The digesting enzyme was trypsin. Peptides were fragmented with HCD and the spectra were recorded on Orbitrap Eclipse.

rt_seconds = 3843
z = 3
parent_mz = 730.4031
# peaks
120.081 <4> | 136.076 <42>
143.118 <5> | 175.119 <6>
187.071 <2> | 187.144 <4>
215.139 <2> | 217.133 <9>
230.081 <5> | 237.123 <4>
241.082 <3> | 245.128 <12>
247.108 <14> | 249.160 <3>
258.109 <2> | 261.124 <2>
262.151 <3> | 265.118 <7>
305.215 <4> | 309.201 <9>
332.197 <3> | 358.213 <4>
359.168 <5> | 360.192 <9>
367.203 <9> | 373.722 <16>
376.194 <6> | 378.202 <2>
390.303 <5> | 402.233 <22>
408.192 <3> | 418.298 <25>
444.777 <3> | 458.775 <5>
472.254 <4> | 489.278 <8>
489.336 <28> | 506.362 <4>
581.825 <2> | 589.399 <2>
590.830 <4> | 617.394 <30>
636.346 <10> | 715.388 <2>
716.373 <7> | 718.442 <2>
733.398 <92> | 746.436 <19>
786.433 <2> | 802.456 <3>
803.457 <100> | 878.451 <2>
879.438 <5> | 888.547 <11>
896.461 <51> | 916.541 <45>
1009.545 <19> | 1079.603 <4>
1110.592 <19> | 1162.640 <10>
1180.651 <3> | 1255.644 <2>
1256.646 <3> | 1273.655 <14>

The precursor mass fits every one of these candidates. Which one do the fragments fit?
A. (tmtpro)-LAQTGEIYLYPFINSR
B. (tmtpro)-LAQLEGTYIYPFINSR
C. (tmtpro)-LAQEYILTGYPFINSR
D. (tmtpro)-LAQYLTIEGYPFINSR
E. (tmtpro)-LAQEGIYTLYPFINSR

Select E ((tmtpro)-LAQEGIYTLYPFINSR). Matched b and y fragment ions: 14 for A, 15 for B, 12 for C, 11 for D and 19 for E.

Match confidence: secure
Marked peaks:
120.081 → immonium F
136.076 → immonium Y
175.119 → y1
187.071 → EG internal
187.144 → TL-CO internal
215.139 → TL internal
217.133 → PF-CO internal
237.123 → YT-CO internal
245.128 → PF internal
247.108 → YT-H2O internal
258.109 → QE internal
261.124 → YP internal
262.151 → y2
265.118 → YT internal
305.215 → whole tag
358.213 → PFI internal
359.168 → y3-NH3
360.192 → IYT-H2O internal
367.203 → y6^2
376.194 → y3
378.202 → IYT internal
390.303 → a1
408.192 → YPF internal
418.298 → b1
472.254 → y4-NH3
489.278 → y4
489.336 → b2
589.399 → a3
617.394 → b3
636.346 → y5
715.388 → y6-H2O
716.373 → y6-NH3
718.442 → a4
733.398 → y6
746.436 → b4
786.433 → b5-NH3
803.457 → b5
878.451 → y7-H2O
879.438 → y7-NH3
888.547 → a6
896.461 → y7
916.541 → b6
1009.545 → y8
1079.603 → b7
1110.592 → y9
1162.640 → b8-H2O
1180.651 → b8
1255.644 → y10-H2O
1256.646 → y10-H2O isotope
1273.655 → y10